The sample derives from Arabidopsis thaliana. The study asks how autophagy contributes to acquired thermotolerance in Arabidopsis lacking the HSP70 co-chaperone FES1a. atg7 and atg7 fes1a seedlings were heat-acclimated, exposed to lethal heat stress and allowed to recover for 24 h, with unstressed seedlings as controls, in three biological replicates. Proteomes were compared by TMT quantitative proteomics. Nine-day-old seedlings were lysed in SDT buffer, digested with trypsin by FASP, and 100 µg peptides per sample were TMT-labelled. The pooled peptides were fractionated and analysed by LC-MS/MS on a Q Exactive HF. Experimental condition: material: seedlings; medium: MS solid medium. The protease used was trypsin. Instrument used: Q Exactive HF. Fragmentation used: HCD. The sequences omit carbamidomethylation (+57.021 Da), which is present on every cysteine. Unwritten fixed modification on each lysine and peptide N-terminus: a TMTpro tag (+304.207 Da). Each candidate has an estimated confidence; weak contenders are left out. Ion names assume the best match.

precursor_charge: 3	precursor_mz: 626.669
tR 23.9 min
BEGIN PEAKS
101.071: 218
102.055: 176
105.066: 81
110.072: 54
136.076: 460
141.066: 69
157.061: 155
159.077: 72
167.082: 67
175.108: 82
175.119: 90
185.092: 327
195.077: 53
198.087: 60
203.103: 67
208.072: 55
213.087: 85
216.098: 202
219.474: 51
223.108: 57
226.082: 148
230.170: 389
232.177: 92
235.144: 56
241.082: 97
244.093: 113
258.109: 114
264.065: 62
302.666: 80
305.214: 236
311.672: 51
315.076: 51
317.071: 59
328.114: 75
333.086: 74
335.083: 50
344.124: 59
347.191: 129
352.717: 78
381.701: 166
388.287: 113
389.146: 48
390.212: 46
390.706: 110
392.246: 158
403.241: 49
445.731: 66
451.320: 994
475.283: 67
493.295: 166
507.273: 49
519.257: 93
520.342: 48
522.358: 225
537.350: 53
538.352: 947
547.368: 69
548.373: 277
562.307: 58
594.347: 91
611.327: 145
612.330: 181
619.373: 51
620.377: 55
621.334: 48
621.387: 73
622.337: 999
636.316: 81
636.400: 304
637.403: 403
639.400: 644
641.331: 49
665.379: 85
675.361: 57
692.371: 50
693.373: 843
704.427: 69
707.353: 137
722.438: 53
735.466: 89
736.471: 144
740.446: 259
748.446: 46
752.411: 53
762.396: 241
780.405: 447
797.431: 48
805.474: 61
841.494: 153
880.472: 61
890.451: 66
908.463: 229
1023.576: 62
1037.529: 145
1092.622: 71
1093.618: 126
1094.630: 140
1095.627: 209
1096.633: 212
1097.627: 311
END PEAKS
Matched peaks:
y1 +K	451.32
y2 +S	538.35
y3 +T	639.40
y4 +T	740.45
y5 +T	841.49
b1 +S	392.25
b2 +T	493.30
b3 +E	622.34
b4 +A	693.37
b5 +S	780.41
b6 +Q	908.46
y2-H2O	520.34
y3-H2O	621.39
y4-H2O	722.44
b2-H2O	475.28
b4-H2O	675.36
b5-H2O	762.40
b6-H2O	890.45
a3	594.35
a4	665.38
a5	752.41
a6	880.47
int. AS-H2O	141.07
int. AS	159.08
int. TT-CO	175.11
int. TT-H2O	185.09
int. SQ-H2O	198.09
int. TT	203.10
int. SQ	216.10
int. QE	258.11
imm Q	101.07
imm E	102.06
tag ion	305.21
ID: STEASQETTTSK
Certainty: 0.99
Modifications: only the fixed ones | Elemental formula: C65[13C]14H134N16[15N]4O31 | Backbone bonds with an ion: 11 of 11 | Neutral mass: 1876.985 Da | Peptide ends: one end was not made by the enzyme | Stretches of unproven order: none